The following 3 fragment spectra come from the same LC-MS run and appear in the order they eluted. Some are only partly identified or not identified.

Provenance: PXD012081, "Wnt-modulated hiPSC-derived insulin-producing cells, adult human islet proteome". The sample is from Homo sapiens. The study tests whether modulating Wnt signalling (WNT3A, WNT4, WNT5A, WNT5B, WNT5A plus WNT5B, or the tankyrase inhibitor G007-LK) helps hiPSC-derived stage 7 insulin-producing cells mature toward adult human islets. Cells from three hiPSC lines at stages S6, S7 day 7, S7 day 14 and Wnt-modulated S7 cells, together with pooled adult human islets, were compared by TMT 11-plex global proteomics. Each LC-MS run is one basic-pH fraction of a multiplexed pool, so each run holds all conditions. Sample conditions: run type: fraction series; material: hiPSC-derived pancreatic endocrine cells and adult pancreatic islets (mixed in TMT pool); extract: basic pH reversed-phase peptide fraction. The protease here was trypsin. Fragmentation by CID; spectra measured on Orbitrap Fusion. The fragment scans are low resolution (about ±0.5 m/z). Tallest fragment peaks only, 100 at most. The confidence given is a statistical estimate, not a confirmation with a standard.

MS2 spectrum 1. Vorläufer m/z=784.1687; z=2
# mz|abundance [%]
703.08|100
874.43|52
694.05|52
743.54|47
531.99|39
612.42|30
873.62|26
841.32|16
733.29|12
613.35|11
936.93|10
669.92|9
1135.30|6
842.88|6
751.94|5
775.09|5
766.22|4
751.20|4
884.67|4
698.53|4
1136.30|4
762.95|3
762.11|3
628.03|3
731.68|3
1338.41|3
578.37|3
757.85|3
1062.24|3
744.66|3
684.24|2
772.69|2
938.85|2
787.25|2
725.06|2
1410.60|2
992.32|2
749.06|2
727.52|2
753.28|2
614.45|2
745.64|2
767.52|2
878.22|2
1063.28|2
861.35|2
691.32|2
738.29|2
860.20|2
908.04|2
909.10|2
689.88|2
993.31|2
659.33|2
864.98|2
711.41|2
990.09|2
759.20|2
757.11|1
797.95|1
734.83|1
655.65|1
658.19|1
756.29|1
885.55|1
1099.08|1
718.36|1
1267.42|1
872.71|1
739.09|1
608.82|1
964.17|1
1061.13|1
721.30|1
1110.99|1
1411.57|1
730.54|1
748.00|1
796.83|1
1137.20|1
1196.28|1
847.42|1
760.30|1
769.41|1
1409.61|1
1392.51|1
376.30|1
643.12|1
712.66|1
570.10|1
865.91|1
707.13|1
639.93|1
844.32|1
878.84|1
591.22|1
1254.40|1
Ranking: no peptide assigned

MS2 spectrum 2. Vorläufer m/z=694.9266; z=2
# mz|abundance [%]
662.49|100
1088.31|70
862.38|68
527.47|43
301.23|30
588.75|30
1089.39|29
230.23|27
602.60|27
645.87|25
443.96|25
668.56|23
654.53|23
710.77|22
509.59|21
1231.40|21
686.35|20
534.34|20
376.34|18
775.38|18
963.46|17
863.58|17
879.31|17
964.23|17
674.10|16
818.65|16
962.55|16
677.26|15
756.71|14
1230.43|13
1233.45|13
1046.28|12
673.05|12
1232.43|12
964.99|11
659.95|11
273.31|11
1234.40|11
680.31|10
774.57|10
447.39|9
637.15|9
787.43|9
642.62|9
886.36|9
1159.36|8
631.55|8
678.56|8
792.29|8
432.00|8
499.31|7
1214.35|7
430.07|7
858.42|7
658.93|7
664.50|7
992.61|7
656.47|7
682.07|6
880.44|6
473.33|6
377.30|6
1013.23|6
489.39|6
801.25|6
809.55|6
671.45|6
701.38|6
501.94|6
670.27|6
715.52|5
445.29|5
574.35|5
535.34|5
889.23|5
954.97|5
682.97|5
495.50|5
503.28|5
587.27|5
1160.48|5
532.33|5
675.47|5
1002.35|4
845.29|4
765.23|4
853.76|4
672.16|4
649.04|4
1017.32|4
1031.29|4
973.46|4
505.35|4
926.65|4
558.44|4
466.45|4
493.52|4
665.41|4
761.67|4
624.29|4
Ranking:
- (tmt)-APEPPPALIVR (medium)
Peak assignments: 668.56 is y6+; 862.38 is y8+; 1088.31 is y10+; 301.23 is b1+; 527.47 is b3+; 624.29 is b4+; 818.65 is b6+; 273.31 is a1+; 499.31 is a3+; 1089.39 is y10+ isotope

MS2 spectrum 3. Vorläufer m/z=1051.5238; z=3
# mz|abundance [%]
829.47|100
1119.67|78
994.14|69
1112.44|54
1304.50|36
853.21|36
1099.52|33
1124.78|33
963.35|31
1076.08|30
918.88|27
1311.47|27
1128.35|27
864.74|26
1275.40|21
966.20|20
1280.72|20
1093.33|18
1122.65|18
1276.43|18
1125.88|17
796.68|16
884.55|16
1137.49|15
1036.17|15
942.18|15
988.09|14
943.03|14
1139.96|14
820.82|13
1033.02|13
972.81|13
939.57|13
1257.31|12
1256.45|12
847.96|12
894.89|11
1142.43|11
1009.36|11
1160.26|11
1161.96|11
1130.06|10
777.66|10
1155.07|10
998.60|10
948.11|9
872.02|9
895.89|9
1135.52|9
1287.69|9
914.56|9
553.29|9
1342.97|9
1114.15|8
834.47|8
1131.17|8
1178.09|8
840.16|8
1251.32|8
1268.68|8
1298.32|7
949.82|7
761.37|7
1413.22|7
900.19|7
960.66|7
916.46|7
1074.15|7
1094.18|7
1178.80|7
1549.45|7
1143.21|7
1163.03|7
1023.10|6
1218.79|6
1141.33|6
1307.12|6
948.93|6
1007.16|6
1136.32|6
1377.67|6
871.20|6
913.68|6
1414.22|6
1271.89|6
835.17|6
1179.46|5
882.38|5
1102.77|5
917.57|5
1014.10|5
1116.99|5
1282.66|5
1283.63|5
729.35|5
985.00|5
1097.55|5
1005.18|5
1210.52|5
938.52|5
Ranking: no peptide assigned